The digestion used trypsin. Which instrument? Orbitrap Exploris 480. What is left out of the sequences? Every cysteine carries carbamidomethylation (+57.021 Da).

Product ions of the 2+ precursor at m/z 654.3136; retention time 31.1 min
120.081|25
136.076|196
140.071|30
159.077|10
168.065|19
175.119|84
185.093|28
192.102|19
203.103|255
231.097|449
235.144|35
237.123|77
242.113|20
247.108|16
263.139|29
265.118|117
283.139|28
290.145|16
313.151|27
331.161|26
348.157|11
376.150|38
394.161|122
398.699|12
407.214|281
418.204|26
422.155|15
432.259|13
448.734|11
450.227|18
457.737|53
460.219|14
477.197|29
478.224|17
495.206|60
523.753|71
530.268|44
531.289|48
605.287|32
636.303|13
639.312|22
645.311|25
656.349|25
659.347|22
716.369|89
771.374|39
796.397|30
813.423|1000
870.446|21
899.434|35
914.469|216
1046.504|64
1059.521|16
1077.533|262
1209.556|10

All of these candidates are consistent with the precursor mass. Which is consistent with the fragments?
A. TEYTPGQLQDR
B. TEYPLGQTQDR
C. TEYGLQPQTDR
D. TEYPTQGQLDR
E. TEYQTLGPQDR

Candidate A.

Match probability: 99%
Assigned peaks:
813.42,y7
231.10,b2
407.21,y7(2+)
1077.53,y9
203.10,a2
914.47,y8
136.08,imm Y
394.16,b3
265.12,internal YT
716.37,y6
175.12,y1
237.12,internal YT-CO
495.21,b4
457.74,y8(2+)
531.29,y4
530.27,y9-H2O(2+)
376.15,b3-H2O
796.40,y7-NH3
477.20,b4-H2O
283.14,internal PGQ
418.20,y3
645.31,parent-H2O(2+)
639.31,internal PGQLQD
659.35,y5
1059.52,y9-H2O
247.11,internal YT-H2O
290.15,y2
398.70,y7-NH3(2+)
448.73,y8-H2O(2+)